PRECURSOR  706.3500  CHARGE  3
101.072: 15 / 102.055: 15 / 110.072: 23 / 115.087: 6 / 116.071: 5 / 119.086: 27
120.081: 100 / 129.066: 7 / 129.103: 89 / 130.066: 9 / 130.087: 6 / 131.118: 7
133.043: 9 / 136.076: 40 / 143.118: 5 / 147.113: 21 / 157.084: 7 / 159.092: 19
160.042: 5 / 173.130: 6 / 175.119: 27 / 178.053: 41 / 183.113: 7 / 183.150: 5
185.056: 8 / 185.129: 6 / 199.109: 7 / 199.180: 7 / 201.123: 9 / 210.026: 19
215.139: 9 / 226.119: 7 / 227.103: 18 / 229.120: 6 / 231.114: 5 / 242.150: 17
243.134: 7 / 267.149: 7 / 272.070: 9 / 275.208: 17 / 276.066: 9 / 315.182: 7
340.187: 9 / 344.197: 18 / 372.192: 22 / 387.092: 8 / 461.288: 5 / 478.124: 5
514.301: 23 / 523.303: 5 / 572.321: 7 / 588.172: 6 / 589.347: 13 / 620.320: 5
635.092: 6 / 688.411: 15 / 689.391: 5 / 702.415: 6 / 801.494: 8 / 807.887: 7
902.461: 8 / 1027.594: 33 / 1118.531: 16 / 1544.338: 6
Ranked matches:
#1 (pyro)-QFILQC(cam)DSDPELVQWKK: 0.99
Modifications: cyclisation to pyroglutamate on the N-terminus and carbamidomethylation on C6
Formula: C96H145N23O29S
Monoisotopic mass: 2116.0299 Da
Error: -0.8 ppm
Bond coverage: 9 of 16
Observed mass: 2116.028 Da
Residues whose order the peaks leave open: Q1-F2, L4-D9, P10-E11
Marked peaks: 101.072: imm. Q, 102.055: imm. E, 120.081: imm. F, 129.103: y1-H2O, 130.087: y1-NH3, 133.043: imm. C(cam), 147.113: y1, 159.092: imm. W, 231.114: a2, 275.208: y2, 340.187: PEL internal, 344.197: a3, 372.192: b3, 461.288: y3, 478.124: C(cam)DSD internal, 514.301: y8^2, 572.321: y4-NH3, 589.347: y4, 620.320: y15^3, 688.411: y5, 801.494: y6, 807.887: y13-H2O^2, 1027.594: y8

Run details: Organism(s): Homo sapiens. Sample details: material: peripheral blood mononuclear cells; treatment: inflammatory stimulation; extract: cytoplasmic protein fraction; method: Q Exactive, shotgun LC-MS/MS. Digestion enzyme: trypsin. MS/MS fragmentation: HCD.